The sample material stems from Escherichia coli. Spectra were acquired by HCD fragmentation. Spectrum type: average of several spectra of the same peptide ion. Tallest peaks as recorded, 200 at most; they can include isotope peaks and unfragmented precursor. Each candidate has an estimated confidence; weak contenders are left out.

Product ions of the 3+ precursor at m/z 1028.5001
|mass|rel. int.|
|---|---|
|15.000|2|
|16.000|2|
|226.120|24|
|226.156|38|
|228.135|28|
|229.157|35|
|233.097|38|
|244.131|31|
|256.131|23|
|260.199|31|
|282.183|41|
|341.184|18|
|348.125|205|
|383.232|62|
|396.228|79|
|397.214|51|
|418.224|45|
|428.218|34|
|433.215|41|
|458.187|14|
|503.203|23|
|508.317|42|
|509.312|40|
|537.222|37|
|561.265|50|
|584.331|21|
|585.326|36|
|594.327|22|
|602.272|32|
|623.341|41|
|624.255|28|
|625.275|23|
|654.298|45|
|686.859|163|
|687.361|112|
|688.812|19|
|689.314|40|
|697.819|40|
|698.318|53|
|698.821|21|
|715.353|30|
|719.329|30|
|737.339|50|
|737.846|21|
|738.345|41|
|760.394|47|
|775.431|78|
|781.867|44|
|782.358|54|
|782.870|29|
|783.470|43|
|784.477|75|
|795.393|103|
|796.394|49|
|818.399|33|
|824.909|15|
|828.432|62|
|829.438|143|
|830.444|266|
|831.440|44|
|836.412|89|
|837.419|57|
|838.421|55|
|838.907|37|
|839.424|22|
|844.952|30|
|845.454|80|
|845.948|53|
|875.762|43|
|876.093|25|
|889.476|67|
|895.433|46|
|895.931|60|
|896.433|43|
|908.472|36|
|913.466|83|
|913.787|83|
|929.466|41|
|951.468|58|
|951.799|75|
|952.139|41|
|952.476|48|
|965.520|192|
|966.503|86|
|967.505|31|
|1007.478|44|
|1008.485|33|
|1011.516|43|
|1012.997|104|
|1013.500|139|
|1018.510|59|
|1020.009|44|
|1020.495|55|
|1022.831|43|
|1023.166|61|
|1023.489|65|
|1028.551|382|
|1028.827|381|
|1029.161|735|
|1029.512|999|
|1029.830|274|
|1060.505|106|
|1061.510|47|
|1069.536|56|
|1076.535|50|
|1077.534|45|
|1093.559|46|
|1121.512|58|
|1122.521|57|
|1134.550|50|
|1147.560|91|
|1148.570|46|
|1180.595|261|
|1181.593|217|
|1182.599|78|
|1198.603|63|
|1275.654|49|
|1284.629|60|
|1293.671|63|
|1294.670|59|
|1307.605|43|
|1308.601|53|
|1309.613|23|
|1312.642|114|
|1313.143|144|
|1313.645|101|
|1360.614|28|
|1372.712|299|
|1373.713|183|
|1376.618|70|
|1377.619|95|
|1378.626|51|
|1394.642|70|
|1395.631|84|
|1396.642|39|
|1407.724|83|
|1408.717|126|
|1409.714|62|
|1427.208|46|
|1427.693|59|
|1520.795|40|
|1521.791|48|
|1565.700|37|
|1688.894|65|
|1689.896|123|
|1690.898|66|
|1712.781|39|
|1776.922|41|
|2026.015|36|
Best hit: FDHHSIVGNNWSPALN(deam)ISQGLGDDFTLK (99%)
Chemical formula: C138H203N37O44 | Protein: Ferrienterobactin receptor (fepA, P05825) | Residues the ladder does not order: F1-H4, G8-N9, P13-A14, G22-D23, F25-T26, L27-K28
Ion assignments: 228.14 = internal GLG | 256.13 = internal SPA | 260.20 = y2 | 282.18 = internal PAL | 397.21 = internal PALN(deam) | 508.32 = y4 | 537.22 = b4 | 561.27 = b10++ | 623.34 = y5 | 624.26 = b5 | 654.30 = b11++ | 688.81 = b12-H2O++ | 689.31 = b12-NH3++ | 697.82 = b12++ | 698.32 = b12++ isotope | 698.82 = b12++ 2nd isotope | 719.33 = b6-H2O | 737.34 = b6 | 738.35 = b6 isotope | 781.87 = b14++ | 782.36 = b14++ isotope | 782.87 = b14++ 2nd isotope | 795.39 = y7 | 796.39 = y7 isotope | 818.40 = b7-H2O | 836.41 = b7 | 837.42 = b7 isotope | 838.42 = b7 2nd isotope | 839.42 = b7 3rd isotope | 845.45 = y16++ | 845.95 = y16++ isotope | 895.93 = b16++ | 896.43 = b16++ isotope | 908.47 = y8 | 965.52 = y9 | 1007.48 = b9 | 1008.49 = b9 isotope | 1022.83 = precursor-NH3+++ | 1023.17 = precursor-NH3+++ isotope | 1023.49 = precursor-NH3+++ 2nd isotope | 1076.54 = y10-NH3 | 1077.53 = y10-NH3 isotope | 1093.56 = y10 | 1121.51 = b10 | 1122.52 = b10 isotope | 1180.60 = y11 | 1181.59 = y11 isotope | 1182.60 = y11 2nd isotope | 1275.65 = y12-H2O | 1293.67 = y12 | 1294.67 = y12 isotope | 1307.61 = b11 | 1308.60 = b11 isotope | 1309.61 = b11 2nd isotope | 1376.62 = b12-H2O | 1377.62 = b12-NH3 | 1378.63 = b12-NH3 isotope | 1394.64 = b12 | 1395.63 = b12 isotope | 1396.64 = b12 2nd isotope | 1408.72 = y13 | 1409.71 = y13 isotope | 1521.79 = y14 | 1689.90 = y16 | 1690.90 = y16 isotope | 1776.92 = y17